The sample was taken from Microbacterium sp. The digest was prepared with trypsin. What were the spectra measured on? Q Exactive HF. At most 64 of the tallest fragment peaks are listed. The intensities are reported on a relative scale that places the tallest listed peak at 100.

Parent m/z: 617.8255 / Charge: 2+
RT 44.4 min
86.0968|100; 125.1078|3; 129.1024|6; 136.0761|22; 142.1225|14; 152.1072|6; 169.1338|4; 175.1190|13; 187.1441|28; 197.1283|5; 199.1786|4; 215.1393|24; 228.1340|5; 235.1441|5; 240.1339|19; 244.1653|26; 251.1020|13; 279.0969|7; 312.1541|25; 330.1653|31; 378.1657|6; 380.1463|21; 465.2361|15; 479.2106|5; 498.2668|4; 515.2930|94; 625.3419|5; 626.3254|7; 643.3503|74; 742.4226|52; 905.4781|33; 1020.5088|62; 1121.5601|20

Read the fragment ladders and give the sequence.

Precursor m/z 617.8255 at 2+ works out to 1233.636 Da neutral mass.

y series, C-terminal residue first, counted from water plus a proton (19.018):
y1 175.1190: +156.1012 = R
y(n) 515.2930: +340.1740 = an unassigned stretch
y(n) 643.3503: +128.0573 = Q
y(n) 742.4226: +99.0723 = V
y(n) 905.4781: +163.0555 = Y
y(n) 1020.5088: +115.0307 = D
y(n) 1121.5601: +101.0513 = T
Taking the last y ion from MH+ leaves 113.08 = L/I

b series, N-terminal end first, starting from the mass of a proton (1.007):
b2 215.1393: +214.1320 = maybe L/I + T; order not shown
b3 330.1653: +115.0260 = D

Putting the steps together: LTDYVQ(340.1740 Da)R. This is not a full sequence. Mass does not tell L from I, so L stands for either.

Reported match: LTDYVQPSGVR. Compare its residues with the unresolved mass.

The gap of 340.1740 is PSGV, calculated 340.175.
The peptide's calculated mass is 1233.635 Da.

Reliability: confident, 99%
Fragment annotation:
ion	m/z
immonium L/I	86.0968
immonium Y	136.0761
y1	175.1190
a2	187.1441
b2-H2O	197.1283
b2	215.1393
internal VQ	228.1340
internal DY-CO	251.1020
internal DY	279.0969
b3-H2O	312.1541
b3	330.1653
internal DYV	378.1657
internal TDY	380.1463
internal TDYV	479.2106
y5-NH3	498.2668
y5	515.2930
y6-H2O	625.3419
y6-NH3	626.3254
y6	643.3503
y7	742.4226
y8	905.4781
y9	1020.5088
y10	1121.5601